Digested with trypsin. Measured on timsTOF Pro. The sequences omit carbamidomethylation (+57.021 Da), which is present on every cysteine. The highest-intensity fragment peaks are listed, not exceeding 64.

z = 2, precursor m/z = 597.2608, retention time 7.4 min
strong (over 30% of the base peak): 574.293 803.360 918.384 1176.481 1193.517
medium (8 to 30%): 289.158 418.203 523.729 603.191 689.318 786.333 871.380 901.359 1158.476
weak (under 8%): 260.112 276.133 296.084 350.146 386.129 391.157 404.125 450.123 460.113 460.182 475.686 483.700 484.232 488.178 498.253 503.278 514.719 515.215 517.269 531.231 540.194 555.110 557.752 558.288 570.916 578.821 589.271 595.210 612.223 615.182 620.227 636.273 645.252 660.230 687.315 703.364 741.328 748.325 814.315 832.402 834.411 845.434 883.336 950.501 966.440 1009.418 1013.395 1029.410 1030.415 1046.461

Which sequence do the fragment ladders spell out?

Precursor m/z 597.2608, charge 2+, neutral mass 1192.507 Da.

The y ladder begins at 19.018 (water plus a proton) and is read from the C-terminus:
y2 289.158: +270.140 = a gap, perhaps N + R
y3 418.203: +129.045 = E
y4 517.269: +99.066 = V
y5 574.293: +57.024 = G
y6 689.318: +115.025 = D
y7 803.360: +114.042 = N
y8 918.384: +115.024 = D
MH+ exceeds the last y ion by 275.13, corresponding to a gap, perhaps F + Q, or K + M(+15.99)

b series read N-terminus first; origin at a proton (1.007):
b2 276.133: +275.126 = a gap, perhaps F + Q, or K + M(+15.99)
b3 391.157: +115.024 = D
b5 620.227: +229.070 = a gap, perhaps D + N

These steps get as far as [gap 275.126]DNDGVE[gap 270.140], leaving the gaps open.

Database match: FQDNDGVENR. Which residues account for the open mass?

275.126 = FQ (calculated 275.127)
270.140 = NR (calculated 270.144)
Its calculated mass is 1192.511 Da, and the precursor gives 1192.507.

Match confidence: almost certain
Ions assigned: {"289.158": "y2", "418.203": "y3", "517.269": "y4", "574.293": "y5", "689.318": "y6", "803.360": "y7", "918.384": "y8", "523.729": "y9^2", "276.133": "b2", "391.157": "b3", "620.227": "b5", "786.333": "y7-NH3", "901.359": "y8-NH3", "1029.410": "y9-NH3", "514.719": "y9-H2O^2", "515.215": "y9-NH3^2", "488.178": "b4-NH3", "660.230": "b6-NH3", "1193.517": "parent", "1030.415": "y9-NH3+i"}